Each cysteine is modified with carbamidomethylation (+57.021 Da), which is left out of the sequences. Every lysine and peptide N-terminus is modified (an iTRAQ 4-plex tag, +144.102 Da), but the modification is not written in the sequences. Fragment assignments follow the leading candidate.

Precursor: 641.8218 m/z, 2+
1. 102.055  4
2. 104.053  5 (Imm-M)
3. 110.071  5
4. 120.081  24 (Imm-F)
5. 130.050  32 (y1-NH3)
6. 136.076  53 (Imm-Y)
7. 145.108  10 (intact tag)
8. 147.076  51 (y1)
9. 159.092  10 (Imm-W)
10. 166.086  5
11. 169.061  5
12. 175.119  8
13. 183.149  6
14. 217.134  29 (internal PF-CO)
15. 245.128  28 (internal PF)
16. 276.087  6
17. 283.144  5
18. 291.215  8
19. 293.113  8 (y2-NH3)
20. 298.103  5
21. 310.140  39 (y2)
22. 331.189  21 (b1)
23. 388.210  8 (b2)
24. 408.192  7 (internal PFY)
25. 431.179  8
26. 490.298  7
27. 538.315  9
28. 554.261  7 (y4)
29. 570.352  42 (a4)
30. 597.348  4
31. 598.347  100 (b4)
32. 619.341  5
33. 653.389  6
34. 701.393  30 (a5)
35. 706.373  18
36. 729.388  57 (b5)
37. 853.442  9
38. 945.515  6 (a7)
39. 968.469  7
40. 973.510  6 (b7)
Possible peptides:
1. WGPLMPFYQ (confidence 99%)
Monoisotopic mass: 1281.6338 Da; Precursor mass error: -3.7 ppm; Bonds covered: 6 of 8; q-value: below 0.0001; Taxon: Mus musculus; Order not shown by the fragments: P3-L4, P6-F7

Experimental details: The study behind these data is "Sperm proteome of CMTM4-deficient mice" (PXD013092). organism=Mus musculus. Conditions of this sample: material: sperm; itraq mix: Cmtm4 knockout and wild type. Proteins were digested with trypsin. Instrument for these spectra: Q Exactive.